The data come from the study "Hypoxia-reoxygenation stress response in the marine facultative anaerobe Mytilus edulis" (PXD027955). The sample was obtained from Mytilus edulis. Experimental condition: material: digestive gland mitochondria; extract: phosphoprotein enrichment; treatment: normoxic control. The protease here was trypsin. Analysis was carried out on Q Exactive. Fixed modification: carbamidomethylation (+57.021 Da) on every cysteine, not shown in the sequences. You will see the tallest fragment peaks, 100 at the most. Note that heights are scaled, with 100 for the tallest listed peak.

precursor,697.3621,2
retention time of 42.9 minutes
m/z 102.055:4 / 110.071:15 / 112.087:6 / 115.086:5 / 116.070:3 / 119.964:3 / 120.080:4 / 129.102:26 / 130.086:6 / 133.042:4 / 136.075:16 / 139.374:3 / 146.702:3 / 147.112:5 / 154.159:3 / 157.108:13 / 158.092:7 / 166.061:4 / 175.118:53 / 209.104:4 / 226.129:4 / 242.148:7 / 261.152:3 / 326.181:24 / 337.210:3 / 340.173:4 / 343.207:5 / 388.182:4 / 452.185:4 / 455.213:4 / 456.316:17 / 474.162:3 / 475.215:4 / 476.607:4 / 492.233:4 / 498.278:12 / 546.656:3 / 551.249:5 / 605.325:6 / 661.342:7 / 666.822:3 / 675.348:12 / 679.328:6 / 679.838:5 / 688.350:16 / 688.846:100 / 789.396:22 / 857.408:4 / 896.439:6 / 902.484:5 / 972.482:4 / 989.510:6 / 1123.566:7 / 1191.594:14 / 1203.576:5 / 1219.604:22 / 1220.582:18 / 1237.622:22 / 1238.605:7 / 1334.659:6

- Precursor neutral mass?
  Applying (m/z − 1.00728) × 2 yields 1392.710 Da.

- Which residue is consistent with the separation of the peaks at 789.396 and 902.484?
  Measured gap 113.088 versus residue mass 113.084: a match to leucine or isoleucine (L/I).

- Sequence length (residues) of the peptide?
  The peptide has 11 residues.

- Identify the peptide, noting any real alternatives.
  RNNLYQLSTER
Confidence in the match: 99%
Other contenders: nothing close

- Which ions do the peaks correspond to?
  175.118,y1
492.233,y4
605.325,y5
896.439,y7
1123.566,y9
1237.622,y10
498.278,b4
661.342,b5
789.396,b6
902.484,b7
989.510,b8
1219.604,b10
157.108,y1-H2O
158.092,y1-NH3
388.182,y3-NH3
475.215,y4-NH3
1220.582,y10-NH3
972.482,b8-NH3
688.350,p-H2O++
688.846,p-NH3++
242.148,int. QL
102.055,E immonium
112.087,R-NH3 immonium
136.075,Y immonium

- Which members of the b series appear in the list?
  b4, b5, b6, b7, b8 and b10.

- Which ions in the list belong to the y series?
  y1, y4, y5, y7, y9 and y10.

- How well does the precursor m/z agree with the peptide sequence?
  By calculation the m/z is 697.3628, which means an error of -1.0 ppm.

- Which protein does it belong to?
  SPTA (MEDL_68691, A0A8S3VPY6), residues 589 to 599.